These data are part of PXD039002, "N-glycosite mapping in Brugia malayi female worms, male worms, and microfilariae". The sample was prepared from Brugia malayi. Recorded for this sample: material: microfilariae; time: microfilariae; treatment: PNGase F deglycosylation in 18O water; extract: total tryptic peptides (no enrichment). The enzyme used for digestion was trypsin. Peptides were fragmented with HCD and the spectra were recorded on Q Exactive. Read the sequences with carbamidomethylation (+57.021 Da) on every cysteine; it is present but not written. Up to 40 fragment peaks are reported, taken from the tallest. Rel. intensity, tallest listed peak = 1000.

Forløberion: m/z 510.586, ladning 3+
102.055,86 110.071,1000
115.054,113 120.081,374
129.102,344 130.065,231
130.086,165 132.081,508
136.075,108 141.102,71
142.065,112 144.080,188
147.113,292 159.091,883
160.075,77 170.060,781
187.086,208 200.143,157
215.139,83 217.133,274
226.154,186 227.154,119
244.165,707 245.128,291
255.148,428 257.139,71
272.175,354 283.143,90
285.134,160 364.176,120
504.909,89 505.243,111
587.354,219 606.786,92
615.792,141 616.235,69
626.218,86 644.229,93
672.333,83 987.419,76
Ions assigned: 147.11 -> y1 +K | 244.17 -> y2 +P | 587.35 -> y5 +PFV | 615.79 -> y10²⁺ | 672.33 -> y11²⁺ +I | 129.10 -> y1-H2O | 130.09 -> y1-NH3 | 226.15 -> y2-H2O | 606.79 -> y10-H2O²⁺ | 272.18 -> a2 | 504.91 -> p-NH3³⁺ | 217.13 -> PF-CO internal | 245.13 -> PF internal | 257.14 -> FH-CO internal | 285.13 -> FH internal | 102.06 -> E immonium | 110.07 -> H immonium | 120.08 -> F immonium | 159.09 -> W immonium | 505.24 -> p-NH3³⁺ isotope
Rank 1: WIEDDFHPFVPK
Match confidence: very likely, 90%
Molecular formula: C75H100N16O19; Share of listed intensity explained: 61%; Cleavages seen: 5 of 11; Protein's organism: Brugia malayi; Order not fixed by the main ion series: E3-H7, P8-V10